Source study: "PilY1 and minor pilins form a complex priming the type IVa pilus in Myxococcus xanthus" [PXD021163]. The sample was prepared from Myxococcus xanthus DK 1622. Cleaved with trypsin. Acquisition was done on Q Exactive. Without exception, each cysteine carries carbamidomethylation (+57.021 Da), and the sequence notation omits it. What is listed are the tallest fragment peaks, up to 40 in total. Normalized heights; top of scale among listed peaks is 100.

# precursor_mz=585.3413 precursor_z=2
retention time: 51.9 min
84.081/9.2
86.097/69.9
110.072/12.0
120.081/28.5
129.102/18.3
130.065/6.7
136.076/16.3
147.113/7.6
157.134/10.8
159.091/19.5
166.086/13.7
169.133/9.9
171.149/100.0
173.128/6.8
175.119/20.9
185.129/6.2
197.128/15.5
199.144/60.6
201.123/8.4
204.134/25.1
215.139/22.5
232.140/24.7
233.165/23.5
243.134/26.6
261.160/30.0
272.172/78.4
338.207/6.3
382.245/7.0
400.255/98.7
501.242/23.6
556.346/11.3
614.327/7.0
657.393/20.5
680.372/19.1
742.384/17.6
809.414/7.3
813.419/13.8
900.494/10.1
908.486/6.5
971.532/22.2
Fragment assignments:
* 84.08 = imm(K-NH3)
* 129.10 = y(1)-H2O
* 147.11 = y(1)
* 159.09 = imm(W)
* 169.13 = int. VP-CO
* 171.15 = a(2)
* 197.13 = int. VP
* 199.14 = b(2)
* 204.13 = y(2)
* 382.25 = y(4)-H2O
* 400.26 = y(4)
* 556.35 = y(6)
* 614.33 = b(6)
* 657.39 = y(7)
* 900.49 = y(9)
* 971.53 = y(10)
First choice: VVAGWTGVPVGK
Estimated confidence: high, 90%
PTMs: none
Matched intensity: 47%
Backbone bonds with an ion: 7 of 11
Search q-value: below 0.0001
Species: Myxococcus xanthus
Measured neutral mass: 1168.668 Da